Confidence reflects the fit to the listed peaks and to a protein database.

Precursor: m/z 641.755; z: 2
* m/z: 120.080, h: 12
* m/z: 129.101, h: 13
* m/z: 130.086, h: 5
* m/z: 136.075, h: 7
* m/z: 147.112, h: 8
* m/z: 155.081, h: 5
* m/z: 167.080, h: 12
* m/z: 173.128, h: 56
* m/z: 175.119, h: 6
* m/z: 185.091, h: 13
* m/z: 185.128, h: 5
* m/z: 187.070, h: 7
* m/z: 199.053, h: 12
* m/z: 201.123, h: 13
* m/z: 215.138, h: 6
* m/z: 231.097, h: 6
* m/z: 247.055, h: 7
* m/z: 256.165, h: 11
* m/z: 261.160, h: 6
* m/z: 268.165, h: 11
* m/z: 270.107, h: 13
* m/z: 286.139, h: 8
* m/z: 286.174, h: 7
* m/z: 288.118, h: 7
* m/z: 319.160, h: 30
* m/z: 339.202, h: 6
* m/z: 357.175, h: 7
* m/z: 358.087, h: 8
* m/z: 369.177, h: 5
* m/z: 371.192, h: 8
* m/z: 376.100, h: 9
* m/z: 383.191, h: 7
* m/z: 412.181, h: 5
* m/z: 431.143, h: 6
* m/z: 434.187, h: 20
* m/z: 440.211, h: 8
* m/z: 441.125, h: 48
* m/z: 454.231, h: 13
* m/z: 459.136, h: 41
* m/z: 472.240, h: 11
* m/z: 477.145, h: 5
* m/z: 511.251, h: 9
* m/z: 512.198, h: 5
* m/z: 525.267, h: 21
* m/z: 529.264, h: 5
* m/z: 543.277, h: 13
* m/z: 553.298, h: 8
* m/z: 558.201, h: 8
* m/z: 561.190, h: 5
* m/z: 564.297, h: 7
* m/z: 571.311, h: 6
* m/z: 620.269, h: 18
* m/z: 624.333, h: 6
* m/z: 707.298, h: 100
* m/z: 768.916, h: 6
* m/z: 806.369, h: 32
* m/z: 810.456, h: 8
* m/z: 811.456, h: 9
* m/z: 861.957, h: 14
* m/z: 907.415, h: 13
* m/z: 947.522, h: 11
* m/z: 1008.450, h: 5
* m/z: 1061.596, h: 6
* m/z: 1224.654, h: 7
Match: C(+39.99)MTTVSWDGDK (fair)
Precursor neutral mass: 1281.495 Da
Fragment annotation: 147.112 y1, 319.160 y3, 434.187 y4, 620.269 y5, 707.298 y6, 806.369 y7, 907.415 y8, 1008.450 y9, 376.100 b3, 477.145 b4, 129.101 y1-H2O, 130.086 y1-NH3, 358.087 b3-H2O, 459.136 b4-H2O, 558.201 b5-H2O, 247.055 a2

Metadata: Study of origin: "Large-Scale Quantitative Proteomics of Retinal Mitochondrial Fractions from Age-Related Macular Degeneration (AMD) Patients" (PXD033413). The sample material stems from Homo sapiens. Recorded for this sample: material: retinal pigment epithelium, organelle-enriched fraction; clinical group: early AMD (Minnesota Grading System stage 2). The peptides come from proteins digested with trypsin. The instrument was Orbitrap Fusion Lumos.